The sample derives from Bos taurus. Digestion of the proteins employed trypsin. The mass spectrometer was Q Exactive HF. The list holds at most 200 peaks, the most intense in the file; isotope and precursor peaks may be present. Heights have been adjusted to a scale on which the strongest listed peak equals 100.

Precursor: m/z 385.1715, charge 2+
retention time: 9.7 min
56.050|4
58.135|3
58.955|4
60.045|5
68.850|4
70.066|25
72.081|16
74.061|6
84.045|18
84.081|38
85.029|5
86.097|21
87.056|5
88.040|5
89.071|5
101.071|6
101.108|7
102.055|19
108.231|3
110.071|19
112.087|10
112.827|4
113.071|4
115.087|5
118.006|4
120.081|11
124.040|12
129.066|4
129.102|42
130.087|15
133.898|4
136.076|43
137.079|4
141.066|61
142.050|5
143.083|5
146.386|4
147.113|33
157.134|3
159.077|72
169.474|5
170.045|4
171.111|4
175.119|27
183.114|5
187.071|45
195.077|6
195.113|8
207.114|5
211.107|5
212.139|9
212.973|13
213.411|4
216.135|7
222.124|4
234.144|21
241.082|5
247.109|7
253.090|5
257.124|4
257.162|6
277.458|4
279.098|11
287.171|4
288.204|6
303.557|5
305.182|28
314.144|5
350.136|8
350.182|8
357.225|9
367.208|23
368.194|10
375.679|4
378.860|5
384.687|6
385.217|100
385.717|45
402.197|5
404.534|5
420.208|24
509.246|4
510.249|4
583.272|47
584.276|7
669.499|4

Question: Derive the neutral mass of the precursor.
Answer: Neutral mass: 768.328 Da; formula: (m/z − 1.00728) × 2.

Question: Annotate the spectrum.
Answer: 159.08: a2 | 583.27: y5 | 187.07: b2 | 136.08: imm(Y) | 129.10: y1-H2O | 84.08: imm(K-NH3) | 147.11: y1 | 305.18: y3 | 420.21: y4 | 234.14: y2 | 102.06: imm(E) | 84.05: imm(E-H2O) | 130.09: y1-NH3 | 350.14: b3 | 216.14: y2-H2O | 584.28: y5 iso1 | 101.11: imm(K) | 60.05: imm(S) | 402.20: y4-H2O | 88.04: imm(D) | 287.17: y3-H2O | 137.08: imm(Y) iso1

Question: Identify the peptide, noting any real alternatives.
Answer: GEYDASK
Confidence in the match: confident, 99%

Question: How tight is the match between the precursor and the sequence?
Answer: From the calculated m/z, 385.1718, an error of -0.7 ppm follows.

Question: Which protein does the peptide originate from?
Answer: 17S U2 SnRNP complex component HTATSF1 (HTATSF1, A0A3Q1ML81), residues 222 to 228.

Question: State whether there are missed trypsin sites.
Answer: Zero missed sites.